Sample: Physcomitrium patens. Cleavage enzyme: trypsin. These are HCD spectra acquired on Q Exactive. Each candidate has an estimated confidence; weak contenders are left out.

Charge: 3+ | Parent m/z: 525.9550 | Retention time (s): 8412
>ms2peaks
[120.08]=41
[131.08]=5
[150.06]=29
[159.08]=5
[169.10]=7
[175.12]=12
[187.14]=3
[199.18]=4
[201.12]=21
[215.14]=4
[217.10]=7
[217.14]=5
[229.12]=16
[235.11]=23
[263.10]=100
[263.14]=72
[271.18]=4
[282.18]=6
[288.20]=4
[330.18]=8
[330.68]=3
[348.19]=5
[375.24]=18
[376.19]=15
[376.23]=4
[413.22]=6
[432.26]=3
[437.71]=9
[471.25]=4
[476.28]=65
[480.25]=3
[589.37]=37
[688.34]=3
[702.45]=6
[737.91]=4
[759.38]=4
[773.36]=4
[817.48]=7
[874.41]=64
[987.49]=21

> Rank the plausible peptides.
TGERPFADIITSIR
Certainty: 99%

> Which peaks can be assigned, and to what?
  120.08 immonium F
  131.08 a2
  159.08 b2
  175.12 y1
  187.14 int(IT-CO)
  201.12 int(SI)
  215.14 int(IT)
  229.12 int(DI)
  271.18 y2-NH3
  288.20 y2
  375.24 y3
  437.71 b8++
  476.28 y4
  589.37 y5
  688.34 b6
  702.45 y6
  737.91 y13++
  759.38 b7
  817.48 y7
  874.41 b8
  987.49 b9